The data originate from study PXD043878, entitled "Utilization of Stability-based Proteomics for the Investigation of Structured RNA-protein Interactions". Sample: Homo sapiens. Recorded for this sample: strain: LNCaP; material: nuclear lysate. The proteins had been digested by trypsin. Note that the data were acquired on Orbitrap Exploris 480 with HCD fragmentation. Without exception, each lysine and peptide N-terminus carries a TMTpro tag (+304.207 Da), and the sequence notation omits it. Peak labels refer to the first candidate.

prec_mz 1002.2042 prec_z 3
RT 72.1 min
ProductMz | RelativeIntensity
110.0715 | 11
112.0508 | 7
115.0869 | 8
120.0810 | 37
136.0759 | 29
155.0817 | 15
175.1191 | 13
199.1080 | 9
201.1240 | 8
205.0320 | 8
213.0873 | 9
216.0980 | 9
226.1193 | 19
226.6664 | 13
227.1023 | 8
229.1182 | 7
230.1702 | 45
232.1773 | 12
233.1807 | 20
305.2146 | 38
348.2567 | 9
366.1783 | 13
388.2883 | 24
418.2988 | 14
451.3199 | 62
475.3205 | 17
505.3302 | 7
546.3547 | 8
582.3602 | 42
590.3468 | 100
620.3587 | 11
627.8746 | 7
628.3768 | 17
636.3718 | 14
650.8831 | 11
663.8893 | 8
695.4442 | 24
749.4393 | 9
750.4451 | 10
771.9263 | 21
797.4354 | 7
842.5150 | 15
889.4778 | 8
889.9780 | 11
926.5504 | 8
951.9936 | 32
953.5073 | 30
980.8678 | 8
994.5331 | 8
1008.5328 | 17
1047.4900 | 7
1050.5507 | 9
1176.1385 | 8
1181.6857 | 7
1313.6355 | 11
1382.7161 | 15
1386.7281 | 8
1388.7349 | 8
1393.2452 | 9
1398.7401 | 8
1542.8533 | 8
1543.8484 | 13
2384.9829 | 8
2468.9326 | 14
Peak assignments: imm. F at 120.0810; whole tag at 305.2146; y1 at 451.3199; b2 at 475.3205; y2 at 582.3602; b3 at 590.3468; b9++ at 628.3768; b10++ at 663.8893; y3 at 695.4442; b12++ at 771.9263; y4 at 842.5150; b16++ at 951.9936; prec-CH4SO+++ at 980.8678; b17++ at 1008.5328; b8-NH3 at 1181.6857; b12 at 1542.8533; b12 M+1 at 1543.8484
Proposed peptides:
1) GLDPERIIGATDSSGELM(+15.99)FLMK (confidence 98%)
Monoisotopic mass: 3003.5906 Da
Error: +0.0 ppm
Bonds covered: 11 of 21
Organism: Homo sapiens
Residues whose order the peaks leave open: G1-L2, P4-G9, T11-D12, S13-E16